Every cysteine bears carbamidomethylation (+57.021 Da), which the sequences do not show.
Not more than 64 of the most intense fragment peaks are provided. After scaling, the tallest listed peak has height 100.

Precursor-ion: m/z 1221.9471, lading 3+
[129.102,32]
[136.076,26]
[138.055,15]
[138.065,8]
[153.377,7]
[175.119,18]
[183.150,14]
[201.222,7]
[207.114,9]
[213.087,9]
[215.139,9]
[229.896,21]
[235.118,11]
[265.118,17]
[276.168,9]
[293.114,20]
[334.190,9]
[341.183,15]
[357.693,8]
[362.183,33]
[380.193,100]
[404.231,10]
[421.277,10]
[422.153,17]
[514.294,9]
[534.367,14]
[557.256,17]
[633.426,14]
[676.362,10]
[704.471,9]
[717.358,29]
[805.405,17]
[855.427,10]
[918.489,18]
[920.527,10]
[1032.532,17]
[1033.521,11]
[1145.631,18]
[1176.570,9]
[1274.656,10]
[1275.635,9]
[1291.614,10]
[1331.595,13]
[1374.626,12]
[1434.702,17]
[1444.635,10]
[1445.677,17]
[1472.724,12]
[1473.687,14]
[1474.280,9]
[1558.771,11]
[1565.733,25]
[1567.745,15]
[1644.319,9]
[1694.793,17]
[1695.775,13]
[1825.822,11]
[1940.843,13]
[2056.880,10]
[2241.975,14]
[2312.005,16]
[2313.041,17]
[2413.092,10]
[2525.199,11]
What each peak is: 175.119 is y1 +R | 276.168 is y2 +T | 676.362 is y6 | 805.405 is y7 +E | 918.489 is y8 +L | 1032.532 is y9 +N | 1145.631 is y10 +L | 1274.656 is y11 +E | 1434.702 is y12 +C | 1565.733 is y13 +M | 1694.793 is y14 +E | 1825.822 is y15 +M | 1940.843 is y16 +D | 2312.005 is y20 | 1472.724 is y26++ | 380.193 is b3 +ELH | 362.183 is b3-H2O | 215.139 is a2 | 341.183 is internal PDK | 534.367 is internal PPILL
Suggested sequence: ELHPDKPPILLVAGKDDMEMCELNLEETGLTR, 0.99
Modifications: only the fixed ones
Molecular formula: C157H259N41O53S3
Calculated mass: 3662.7994 Da
Precursor mass error: +5.5 ppm
Matched intensity: 41%
Protein: Unconventional myosin-VI (MYO6, Q9UM54)
Location: 1216-1247
Organism: Homo sapiens
Neutral mass: 3662.819 Da

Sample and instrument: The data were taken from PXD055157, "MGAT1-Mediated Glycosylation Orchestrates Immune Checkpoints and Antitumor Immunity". The biological material was derived from Homo sapiens. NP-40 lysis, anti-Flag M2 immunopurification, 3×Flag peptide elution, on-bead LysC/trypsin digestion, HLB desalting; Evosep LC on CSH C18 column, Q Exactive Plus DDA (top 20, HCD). Recorded for this sample: strain: MDA-MB-468; material: cell lysate; extract: anti-Flag immunopurification, on-bead digest. Proteolytic enzyme: trypsin. The peptide ions were fragmented by HCD; the mass spectrometer was Q Exactive Plus.